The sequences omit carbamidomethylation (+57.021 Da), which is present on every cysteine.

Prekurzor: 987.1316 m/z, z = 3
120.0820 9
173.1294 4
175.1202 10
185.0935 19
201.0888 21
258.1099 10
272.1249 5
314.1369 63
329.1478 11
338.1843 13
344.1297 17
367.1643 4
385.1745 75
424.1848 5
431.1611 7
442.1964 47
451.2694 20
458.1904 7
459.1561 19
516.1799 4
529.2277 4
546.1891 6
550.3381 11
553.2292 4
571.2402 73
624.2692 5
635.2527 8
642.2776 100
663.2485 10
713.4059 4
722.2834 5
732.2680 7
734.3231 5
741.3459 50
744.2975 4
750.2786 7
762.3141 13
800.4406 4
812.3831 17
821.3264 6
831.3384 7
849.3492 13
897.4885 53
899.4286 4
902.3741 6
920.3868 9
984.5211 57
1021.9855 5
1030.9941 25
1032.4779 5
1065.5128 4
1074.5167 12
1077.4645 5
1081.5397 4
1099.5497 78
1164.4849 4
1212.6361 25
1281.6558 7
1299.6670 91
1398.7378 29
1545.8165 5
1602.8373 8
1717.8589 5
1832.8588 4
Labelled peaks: y1+ 175.12 | y2+ 338.18 | y3+ 451.27 | y4+ 550.34 | y5+ 713.41 | y6+ 800.44 | y7+ 897.49 | y8+ 984.52 | y9+ 1099.55 | y10+ 1212.64 | y11+ 1299.67 | y12+ 1398.74 | y13+ 1545.82 | y14+ 1602.84 | y15+ 1717.86 | y18++ 1030.99 | y19++ 1074.52 | b2+ 185.09 | b3+ 314.14 | b4+ 385.17 | b5+ 442.20 | b6+ 571.24 | b7+ 642.28 | b8+ 741.35 | b9+ 812.38 | y9-H2O+ 1081.54 | y11-H2O+ 1281.66 | y18-H2O++ 1021.99 | y19-H2O++ 1065.51 | b4-H2O+ 367.16 | b5-H2O+ 424.18 | b6-H2O+ 553.23 | b7-H2O+ 624.27 | internal AE 201.09 | internal EAG 258.11 | internal AEA 272.12 | internal AEAG 329.15 | internal PMD 344.13 | internal SPMD 431.16 | internal PMDD 459.16 | internal PMDDG 516.18 | internal PMDDGF 663.25 | imm F 120.08
Rank 1: (ac)-AAEAGEAVASPMDDGFVSLDSPSYVLYR (very strong, 99%)
Mods: acetylation on the N-terminus; Mass error: +4.6 ppm; Intensity explained: 89%; Source protein: Protein farnesyltransferase/geranylgeranyltransferase type-1 subunit alpha (FNTA, P49354); Position in protein: 40-67; Species: Homo sapiens; Measured neutral mass: 2958.373 Da; Residues the ladder does not order: A1-A2, P11-D13

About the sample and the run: Sample: Homo sapiens. Ions fragmented via HCD.